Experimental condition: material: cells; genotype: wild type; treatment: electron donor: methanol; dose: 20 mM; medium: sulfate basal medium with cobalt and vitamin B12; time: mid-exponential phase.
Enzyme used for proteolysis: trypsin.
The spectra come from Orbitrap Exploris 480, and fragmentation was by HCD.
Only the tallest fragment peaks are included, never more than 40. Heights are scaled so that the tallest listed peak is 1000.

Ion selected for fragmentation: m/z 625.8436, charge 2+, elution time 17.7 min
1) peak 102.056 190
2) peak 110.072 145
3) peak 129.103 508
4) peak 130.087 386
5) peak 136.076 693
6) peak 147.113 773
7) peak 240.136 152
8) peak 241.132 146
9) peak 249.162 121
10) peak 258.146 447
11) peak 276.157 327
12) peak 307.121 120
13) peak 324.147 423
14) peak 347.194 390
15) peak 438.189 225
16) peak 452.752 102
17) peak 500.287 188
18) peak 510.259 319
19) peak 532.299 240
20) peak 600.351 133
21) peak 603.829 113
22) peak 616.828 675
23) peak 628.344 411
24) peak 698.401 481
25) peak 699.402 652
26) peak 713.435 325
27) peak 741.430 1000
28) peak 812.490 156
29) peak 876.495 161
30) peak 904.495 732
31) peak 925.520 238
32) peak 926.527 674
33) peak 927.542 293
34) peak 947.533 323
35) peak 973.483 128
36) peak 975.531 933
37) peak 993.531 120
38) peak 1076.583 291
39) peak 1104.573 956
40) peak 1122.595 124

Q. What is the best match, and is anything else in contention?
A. TRLEQIYAEK
Assignment confidence: confident

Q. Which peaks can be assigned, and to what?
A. b6 = 741.430, b9 = 1104.573, b8 = 975.531, y1 = 147.113, b7 = 904.495, Y immonium = 136.076, y1-H2O = 129.103, y2-H2O = 258.146, b5 = 628.344, y3 = 347.194, y1-NH3 = 130.087, y2 = 276.157, a6 = 713.435, a8 = 947.533, y4 = 510.259, a9 = 1076.583, E immonium = 102.056, b4 = 500.287, a7 = 876.495, b2-NH3 = 241.132, a5 = 600.351, y8 = 993.531, b7^2 = 452.752

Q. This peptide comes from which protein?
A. Large ribosomal subunit protein uL5 (rplE, A0A4P6HML8, Solidesulfovibrio carbinolicus), residues 2 to 11.

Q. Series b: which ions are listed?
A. b4, b5, b6, b7, b8 and b9.

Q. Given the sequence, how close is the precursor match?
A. The calculated m/z is 625.8406, so the error is +4.8 ppm.